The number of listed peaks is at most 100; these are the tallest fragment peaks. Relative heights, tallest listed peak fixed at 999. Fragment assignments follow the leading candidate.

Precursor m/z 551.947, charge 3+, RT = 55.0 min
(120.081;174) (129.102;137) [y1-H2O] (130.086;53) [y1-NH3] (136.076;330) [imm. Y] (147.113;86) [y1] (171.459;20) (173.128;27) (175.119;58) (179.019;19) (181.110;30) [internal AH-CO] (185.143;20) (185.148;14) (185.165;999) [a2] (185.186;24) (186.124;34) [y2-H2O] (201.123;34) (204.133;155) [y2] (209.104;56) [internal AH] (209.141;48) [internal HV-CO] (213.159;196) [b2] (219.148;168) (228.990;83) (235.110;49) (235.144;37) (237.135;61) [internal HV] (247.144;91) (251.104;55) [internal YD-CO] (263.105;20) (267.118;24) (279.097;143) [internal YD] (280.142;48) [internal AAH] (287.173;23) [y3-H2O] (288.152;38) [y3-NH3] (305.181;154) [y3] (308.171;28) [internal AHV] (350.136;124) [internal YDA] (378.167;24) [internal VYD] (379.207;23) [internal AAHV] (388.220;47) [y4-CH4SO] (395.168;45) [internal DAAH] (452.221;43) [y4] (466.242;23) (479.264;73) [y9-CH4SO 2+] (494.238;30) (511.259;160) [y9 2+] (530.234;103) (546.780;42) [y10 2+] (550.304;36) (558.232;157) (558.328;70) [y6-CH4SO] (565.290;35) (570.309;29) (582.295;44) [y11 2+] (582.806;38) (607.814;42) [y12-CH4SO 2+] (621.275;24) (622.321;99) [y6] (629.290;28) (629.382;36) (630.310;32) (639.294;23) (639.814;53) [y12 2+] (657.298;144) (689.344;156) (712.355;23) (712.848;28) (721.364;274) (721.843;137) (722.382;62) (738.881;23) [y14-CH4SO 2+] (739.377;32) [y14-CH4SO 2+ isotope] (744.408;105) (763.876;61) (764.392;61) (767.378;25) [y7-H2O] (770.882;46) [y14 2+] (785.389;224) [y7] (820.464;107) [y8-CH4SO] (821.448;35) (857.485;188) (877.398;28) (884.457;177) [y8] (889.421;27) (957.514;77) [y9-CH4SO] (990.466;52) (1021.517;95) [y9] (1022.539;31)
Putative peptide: LVYDAAHVYGLM[+15.9949]TGK
Conf.: 0.99
Molecular formula: C75H116N18O22S
Theoretical neutral mass: 1652.8232 Da
Backbone bonds with an ion: 13 of 14
Measured neutral mass: 1652.819 Da

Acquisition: Conditions of this sample: organism: Metallosphaera javensis; material: whole cells; treatment: none (host monoculture). The sample was digested using trypsin. Tandem mass spectra were obtained on Orbitrap Exploris 480 by means of HCD fragmentation.